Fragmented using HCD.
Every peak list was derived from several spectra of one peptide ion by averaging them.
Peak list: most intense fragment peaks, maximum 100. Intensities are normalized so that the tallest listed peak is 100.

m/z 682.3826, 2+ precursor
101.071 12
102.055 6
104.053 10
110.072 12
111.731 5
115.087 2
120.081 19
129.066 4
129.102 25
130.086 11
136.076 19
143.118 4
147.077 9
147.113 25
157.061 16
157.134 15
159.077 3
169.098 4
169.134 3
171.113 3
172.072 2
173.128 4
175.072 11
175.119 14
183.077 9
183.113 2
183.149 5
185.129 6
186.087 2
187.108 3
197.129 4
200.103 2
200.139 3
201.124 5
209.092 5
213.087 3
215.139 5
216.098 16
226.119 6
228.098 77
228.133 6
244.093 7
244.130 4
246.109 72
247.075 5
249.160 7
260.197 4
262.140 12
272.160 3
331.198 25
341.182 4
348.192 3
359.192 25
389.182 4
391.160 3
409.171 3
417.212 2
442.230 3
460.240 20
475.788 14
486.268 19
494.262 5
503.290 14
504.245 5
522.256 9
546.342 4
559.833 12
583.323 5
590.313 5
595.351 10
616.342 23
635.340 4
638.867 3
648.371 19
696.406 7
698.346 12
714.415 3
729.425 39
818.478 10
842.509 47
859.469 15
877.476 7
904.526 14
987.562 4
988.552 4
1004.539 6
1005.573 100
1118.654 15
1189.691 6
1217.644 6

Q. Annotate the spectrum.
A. {"y1-18": 129.10, "y1-17": 130.09, "Y immonium": 136.08, "a2": 147.08, "y1": 147.11, "b2-18": 157.06, "int. AI-28": 157.13, "int. SA": 159.08, "b2": 175.07, "int. AI": 185.13, "b3-18": 228.10, "y2-18": 244.13, "b3": 246.11, "y2": 262.14, "int. SAI": 272.16, "a4": 331.20, "b4-18": 341.18, "int. AIY": 348.19, "b4": 359.19, "y4-18": 442.23, "y4": 460.24, "a5": 494.26, "y8^2+": 503.29, "b5-18": 504.25, "b5": 522.26, "int. YLLR": 546.34, "y9^2+": 559.83, "y10^2+": 595.35, "y5": 616.34, "b6": 635.34, "y11^2+": 638.87, "y6": 729.43, "y7": 842.51, "b8": 904.53, "y8-18": 987.56, "y8-17": 988.55, "y8": 1005.57, "y9": 1118.65, "y10": 1189.69, "b11": 1217.64}

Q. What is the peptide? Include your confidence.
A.
- SSAIYLLRPTN[+0.9840]K | 99%

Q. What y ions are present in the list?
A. y1, y2, y4, y5, y6, y7, y8, y9, y10 and y11.